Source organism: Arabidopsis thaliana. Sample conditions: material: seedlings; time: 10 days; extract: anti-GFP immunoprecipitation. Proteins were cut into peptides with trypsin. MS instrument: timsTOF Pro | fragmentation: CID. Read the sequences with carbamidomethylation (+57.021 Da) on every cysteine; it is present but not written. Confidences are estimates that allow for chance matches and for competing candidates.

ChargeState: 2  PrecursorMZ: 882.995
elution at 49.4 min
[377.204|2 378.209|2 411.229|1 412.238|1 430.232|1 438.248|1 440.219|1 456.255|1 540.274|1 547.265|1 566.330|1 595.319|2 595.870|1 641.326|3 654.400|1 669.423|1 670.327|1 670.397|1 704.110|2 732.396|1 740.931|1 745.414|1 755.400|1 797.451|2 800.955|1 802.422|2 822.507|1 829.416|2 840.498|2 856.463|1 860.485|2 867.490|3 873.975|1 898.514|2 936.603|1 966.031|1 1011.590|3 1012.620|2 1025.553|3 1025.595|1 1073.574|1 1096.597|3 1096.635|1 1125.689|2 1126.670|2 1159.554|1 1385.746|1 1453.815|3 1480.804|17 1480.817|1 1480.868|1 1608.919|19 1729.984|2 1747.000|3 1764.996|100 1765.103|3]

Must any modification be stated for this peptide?
No.

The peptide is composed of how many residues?
Length: 17 residues.

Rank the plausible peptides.
GVKPSSLASAIITYTEK
Match probability: 0.99

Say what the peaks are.
377.204 [y3], 540.274 [y4], 641.326 [y5], 732.396 [y14-NH3²⁺], 745.414 [b15²⁺], 800.955 [b16-H2O²⁺], 867.490 [y7], 873.975 [p-H2O²⁺], 898.514 [b10], 1011.590 [b11], 1025.553 [y9], 1096.597 [y10], 1480.804 [y14], 1608.919 [y15], 1764.996 [p]